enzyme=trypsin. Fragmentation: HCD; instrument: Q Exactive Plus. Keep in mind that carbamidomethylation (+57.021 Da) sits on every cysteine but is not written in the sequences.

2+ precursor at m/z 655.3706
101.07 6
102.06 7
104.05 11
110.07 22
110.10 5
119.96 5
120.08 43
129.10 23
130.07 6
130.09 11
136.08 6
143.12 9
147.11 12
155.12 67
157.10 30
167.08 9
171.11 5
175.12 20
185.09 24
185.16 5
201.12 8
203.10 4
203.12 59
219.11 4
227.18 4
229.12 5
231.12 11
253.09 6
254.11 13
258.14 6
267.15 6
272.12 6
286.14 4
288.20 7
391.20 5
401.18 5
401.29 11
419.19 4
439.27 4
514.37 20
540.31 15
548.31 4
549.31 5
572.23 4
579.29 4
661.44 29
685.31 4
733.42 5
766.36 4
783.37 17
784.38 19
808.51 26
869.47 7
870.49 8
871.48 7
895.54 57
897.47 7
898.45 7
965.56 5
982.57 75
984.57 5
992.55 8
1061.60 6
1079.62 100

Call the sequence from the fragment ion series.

At charge 2+, a precursor m/z of 655.3706 gives a neutral mass of 1308.727 Da.

We read the y series from the C-terminus, starting from water plus a proton (19.018):
y1 175.12: +156.10 = R
y2 288.20: +113.08 = L/I
y3 401.29: +113.09 = L/I
y4 514.37: +113.08 = L/I
y5 661.44: +147.07 = F
y6 808.51: +147.07 = F
y7 895.54: +87.03 = S
y8 982.57: +87.03 = S
y9 1079.62: +97.05 = P
Gap from the last y ion to MH+: 230.11 = possibly M + V (order not shown)

The steps fix {230.11}PSSFFLLLR, where a mass stands for residues that they leave open. L stands for leucine or isoleucine, which have the same mass.

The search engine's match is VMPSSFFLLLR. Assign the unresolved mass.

230.11 = VM (calculated 230.109)
Its calculated mass is 1308.726 Da, and the precursor gives 1308.727.

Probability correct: 99%
Assigned peaks:
y9 1079.62
y8 982.57
a2 203.12
y7 895.54
imm F 120.08
int. PS-CO 157.10
y5 661.44
y6 808.51
int. PS 185.09
y1 175.12
y4 514.37
y9++ 540.31
int. PSS-H2O 254.11
y3 401.29
imm M 104.05
b2 231.12
int. PS-H2O 167.08
y2 288.20
y9-H2O 1061.60
int. PSS 272.12
int. LL 227.18
int. PSSF 419.19
y7-H2O++ 439.27